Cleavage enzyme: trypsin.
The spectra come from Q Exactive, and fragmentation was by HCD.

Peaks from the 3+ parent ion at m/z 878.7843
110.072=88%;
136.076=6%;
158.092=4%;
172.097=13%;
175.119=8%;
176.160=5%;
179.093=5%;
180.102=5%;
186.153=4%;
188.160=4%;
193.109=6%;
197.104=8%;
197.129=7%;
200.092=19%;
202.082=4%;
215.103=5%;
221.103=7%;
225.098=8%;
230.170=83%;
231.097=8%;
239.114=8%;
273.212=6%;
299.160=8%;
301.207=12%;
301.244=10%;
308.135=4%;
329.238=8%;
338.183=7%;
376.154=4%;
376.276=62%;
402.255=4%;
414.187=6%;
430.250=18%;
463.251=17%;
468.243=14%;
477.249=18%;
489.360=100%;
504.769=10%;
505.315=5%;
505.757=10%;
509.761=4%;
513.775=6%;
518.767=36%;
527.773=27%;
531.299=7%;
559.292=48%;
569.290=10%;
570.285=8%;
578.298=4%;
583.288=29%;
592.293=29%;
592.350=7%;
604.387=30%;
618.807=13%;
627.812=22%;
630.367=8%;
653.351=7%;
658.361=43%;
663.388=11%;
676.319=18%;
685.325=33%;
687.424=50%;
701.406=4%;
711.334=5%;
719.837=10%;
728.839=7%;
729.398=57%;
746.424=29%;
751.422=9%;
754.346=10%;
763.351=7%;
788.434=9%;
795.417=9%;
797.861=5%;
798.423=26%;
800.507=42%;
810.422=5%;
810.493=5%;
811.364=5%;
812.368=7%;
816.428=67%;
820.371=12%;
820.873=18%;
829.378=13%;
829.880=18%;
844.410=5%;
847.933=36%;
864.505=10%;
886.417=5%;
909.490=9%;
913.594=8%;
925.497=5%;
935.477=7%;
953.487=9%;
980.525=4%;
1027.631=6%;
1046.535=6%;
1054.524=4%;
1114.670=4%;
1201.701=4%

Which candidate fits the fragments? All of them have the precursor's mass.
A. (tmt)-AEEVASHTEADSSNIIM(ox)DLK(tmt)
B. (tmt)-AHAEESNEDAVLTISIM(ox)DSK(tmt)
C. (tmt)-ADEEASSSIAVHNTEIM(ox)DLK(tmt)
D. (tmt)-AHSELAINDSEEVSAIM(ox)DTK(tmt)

Chosen: A ((tmt)-AEEVASHTEADSSNIIM(ox)DLK(tmt)). The b and y ion matches total 19 for A, 4 for B, 6 for C and 3 for D.

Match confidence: 0.99
What each peak is:
376.276	y1
489.360	y2
604.387	y3
751.422	y4
864.505	y5
301.207	b1
430.250	b2
559.292	b3
658.361	b4
729.398	b5
816.428	b6
953.487	b7
477.249	b7^2
527.773	b8^2
592.293	b9^2
627.812	b10^2
685.325	b11^2
728.839	b12^2
829.378	b14^2
687.424	y4-CH4SO
800.507	y5-CH4SO
913.594	y6-CH4SO
1027.631	y7-CH4SO
1114.670	y8-CH4SO
1201.701	y9-CH4SO
798.423	b6-H2O
935.477	b7-H2O
468.243	b7-H2O^2
518.767	b8-H2O^2
583.288	b9-H2O^2
618.807	b10-H2O^2
676.319	b11-H2O^2
719.837	b12-H2O^2
763.351	b13-H2O^2
820.371	b14-H2O^2
820.873	b14-NH3^2
273.212	a1
402.255	a2
531.299	a3
630.367	a4
701.406	a5
788.434	a6
925.497	a7
197.104	internal SH-CO
202.082	internal SN
221.103	internal HT-H2O
225.098	internal SH
231.097	internal TE
239.114	internal HT
376.154	internal IM(ox)D
110.072	imm(H)
230.170	cleaved tag
829.880	b14^2 M+1